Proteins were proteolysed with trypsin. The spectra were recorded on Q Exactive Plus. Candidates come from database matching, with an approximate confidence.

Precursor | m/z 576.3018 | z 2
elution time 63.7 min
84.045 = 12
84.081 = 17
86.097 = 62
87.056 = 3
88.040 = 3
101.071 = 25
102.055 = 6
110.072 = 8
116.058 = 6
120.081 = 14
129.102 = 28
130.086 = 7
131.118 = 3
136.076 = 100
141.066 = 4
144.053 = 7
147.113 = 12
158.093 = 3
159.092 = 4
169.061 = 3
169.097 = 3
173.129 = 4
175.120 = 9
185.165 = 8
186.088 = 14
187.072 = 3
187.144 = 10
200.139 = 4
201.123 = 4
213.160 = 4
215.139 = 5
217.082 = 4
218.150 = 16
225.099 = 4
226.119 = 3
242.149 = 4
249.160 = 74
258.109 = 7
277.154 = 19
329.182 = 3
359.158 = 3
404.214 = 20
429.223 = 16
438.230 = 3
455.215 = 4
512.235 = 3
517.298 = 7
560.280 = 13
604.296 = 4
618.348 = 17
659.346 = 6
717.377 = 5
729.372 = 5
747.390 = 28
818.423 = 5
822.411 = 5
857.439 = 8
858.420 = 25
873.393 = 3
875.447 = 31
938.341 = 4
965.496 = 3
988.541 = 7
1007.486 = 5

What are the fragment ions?
147.113 = y1+ +K, 218.150 = y2+ +A, 404.214 = y4+ +GE, 517.298 = y5+ +L, 618.348 = y6+ +T, 747.390 = y7+ +E, 875.447 = y8+ +Q, 438.230 = y8++, 988.541 = y9+ +L, 277.154 = b2+ +YL, 129.102 = y1-H2O+, 130.086 = y1-NH3+, 200.139 = y2-H2O+, 201.123 = y2-NH3+, 329.182 = y3-H2O+, 729.372 = y7-H2O+, 857.439 = y8-H2O+, 858.420 = y8-NH3+, 429.223 = y8-H2O++, 249.160 = a2+, 169.061 = int. GE-H2O, 187.072 = int. GE, 187.144 = int. TL-CO, 215.139 = int. TL, 242.149 = int. LQ, 258.109 = int. QE, 359.158 = int. QET, 84.045 = imm E-H2O, 84.081 = imm K-NH3, 86.097 = imm L/I, 101.071 = imm Q, 102.055 = imm E, 136.076 = imm Y

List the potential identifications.
- YLQETLGEAK - 0.99

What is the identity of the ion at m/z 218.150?
Peak m/z 218.150 -> y2+: the last 2 residues (AK), charge 1+.

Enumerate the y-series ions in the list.
y1, y2, y4, y5, y6, y7, y8 and y9.